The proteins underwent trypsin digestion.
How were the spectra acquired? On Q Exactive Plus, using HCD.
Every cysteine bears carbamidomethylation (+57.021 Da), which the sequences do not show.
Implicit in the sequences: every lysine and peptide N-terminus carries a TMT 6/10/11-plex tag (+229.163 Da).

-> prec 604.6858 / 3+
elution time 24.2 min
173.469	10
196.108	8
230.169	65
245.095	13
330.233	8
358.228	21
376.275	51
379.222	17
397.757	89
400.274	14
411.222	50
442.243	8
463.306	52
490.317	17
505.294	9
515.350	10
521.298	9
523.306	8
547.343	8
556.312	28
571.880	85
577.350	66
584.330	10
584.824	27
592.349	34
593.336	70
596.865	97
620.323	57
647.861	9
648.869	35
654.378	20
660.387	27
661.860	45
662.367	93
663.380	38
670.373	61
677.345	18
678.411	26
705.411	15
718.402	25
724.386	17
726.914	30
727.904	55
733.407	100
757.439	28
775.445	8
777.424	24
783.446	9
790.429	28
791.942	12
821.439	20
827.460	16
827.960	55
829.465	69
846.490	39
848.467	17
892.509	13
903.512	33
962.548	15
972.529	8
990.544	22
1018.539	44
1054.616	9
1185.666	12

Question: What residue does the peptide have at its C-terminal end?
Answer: Lysine, i.e. K.

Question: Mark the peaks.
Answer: y1 +K (376.275) | y4++ +VYR (397.757) | y8++ (596.865) | y9++ +N[+0.9840] (654.378) | b1 +Q (358.228) | b2 +F (505.294) | b3 +N[+0.9840] (620.323) | b4 +G (677.345) | b5 +L (790.429) | b6 +I (903.512) | b7 +D (1018.539) | y2-NH3 (515.350) | y3-NH3 (678.411) | y5-NH3 (892.509) | a1 (330.233) | a7 (990.544) | whole tag (230.169)

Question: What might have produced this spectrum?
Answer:
* QFN[+0.9840]GLIDVYRK	99%

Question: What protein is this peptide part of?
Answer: ADP/ATP translocase (CTHT_0015330, G0S1Y8, Chaetomium thermophilum), residues 162 to 172.

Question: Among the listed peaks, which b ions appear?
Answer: b1, b2, b3, b4, b5, b6 and b7.

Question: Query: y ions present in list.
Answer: y1, y4, y8 and y9.